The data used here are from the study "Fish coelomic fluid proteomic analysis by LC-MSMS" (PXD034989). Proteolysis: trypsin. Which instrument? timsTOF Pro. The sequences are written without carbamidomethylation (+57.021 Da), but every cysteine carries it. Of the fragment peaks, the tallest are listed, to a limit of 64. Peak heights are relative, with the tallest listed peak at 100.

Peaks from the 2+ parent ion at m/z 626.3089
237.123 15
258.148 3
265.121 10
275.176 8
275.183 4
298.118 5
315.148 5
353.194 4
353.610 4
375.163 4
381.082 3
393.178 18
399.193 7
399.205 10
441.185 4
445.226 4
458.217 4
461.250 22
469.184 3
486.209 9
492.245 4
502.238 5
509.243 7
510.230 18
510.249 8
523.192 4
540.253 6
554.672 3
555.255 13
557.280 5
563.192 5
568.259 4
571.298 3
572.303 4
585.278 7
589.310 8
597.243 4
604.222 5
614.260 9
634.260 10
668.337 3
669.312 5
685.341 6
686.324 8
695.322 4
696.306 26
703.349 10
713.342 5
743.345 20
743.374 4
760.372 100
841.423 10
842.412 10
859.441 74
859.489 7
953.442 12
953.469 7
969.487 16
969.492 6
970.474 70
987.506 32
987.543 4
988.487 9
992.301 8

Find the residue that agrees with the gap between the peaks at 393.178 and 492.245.
Gap 99.067: valine (V), residue mass 99.068.

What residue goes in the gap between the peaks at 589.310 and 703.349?
The spacing of 114.039 matches asparagine (N), whose residue mass is 114.043.

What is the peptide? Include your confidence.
{"TYQVGNQWQK": "99%"}

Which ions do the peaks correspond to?
275.176 → y2
461.250 → y3
589.310 → y4
703.349 → y5
760.372 → y6
859.441 → y7
987.506 → y8
265.121 → b2
393.178 → b3
492.245 → b4
258.148 → y2-NH3
571.298 → y4-H2O
686.324 → y5-NH3
743.345 → y6-NH3
842.412 → y7-NH3
970.474 → y8-NH3
375.163 → b3-H2O
237.123 → a2
315.148 → int QW
486.209 → int GNQW

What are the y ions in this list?
y2, y3, y4, y5, y6, y7 and y8.

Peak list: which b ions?
b2, b3 and b4.

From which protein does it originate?
Fibronectin (fn1b, A0A8C9ZX75, Sander lucioperca), residues 2381 to 2390.